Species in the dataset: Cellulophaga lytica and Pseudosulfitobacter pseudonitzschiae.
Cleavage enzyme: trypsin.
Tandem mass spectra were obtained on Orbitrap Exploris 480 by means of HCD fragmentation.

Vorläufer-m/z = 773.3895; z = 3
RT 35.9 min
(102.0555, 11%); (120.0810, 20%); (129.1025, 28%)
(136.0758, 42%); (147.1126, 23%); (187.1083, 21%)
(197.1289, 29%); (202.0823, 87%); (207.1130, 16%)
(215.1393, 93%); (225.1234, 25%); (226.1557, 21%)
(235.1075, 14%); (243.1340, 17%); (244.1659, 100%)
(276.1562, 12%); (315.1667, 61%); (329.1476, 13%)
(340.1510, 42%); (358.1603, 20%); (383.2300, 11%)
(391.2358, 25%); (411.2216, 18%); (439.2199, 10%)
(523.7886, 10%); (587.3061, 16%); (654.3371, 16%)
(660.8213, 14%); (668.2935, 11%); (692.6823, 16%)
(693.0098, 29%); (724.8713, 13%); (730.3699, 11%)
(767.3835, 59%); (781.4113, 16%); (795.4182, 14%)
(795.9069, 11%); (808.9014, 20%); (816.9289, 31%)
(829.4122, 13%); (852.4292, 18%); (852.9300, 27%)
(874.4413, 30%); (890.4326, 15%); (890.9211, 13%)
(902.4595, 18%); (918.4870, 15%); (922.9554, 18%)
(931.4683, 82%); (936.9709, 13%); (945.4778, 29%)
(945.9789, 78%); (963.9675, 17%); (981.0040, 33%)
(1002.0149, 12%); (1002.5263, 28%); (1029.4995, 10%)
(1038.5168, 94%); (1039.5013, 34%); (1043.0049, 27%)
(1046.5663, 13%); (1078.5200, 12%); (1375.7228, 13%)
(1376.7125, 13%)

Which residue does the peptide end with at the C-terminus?
K, lysine.

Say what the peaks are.
a1 (102.06), immonium F (120.08), y1-H2O (129.10), immonium Y (136.08), y1 (147.11), a2 (215.14), b2-H2O (225.12), y2-H2O (226.16), b2 (243.13), y2 (244.17), int DVN (329.15), b3-H2O (340.15), b3 (358.16), y3 (391.24), b4-H2O (439.22), y16 3+ (654.34), y10 2+ (660.82), b6-H2O (668.29), y17 3+ (692.68), y11 2+ (724.87), y18 3+ (730.37), precursor-H2O 3+ (767.38), y12 2+ (781.41), y13 2+ (816.93), y14 2+ (874.44), y15-NH3 2+ (922.96), y15 2+ (931.47), y16 2+ (981.00), y17 2+ (1038.52)

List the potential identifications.
ELDVNDALKGYRDQFYFPK
Assignment confidence: 99%
Could also be: none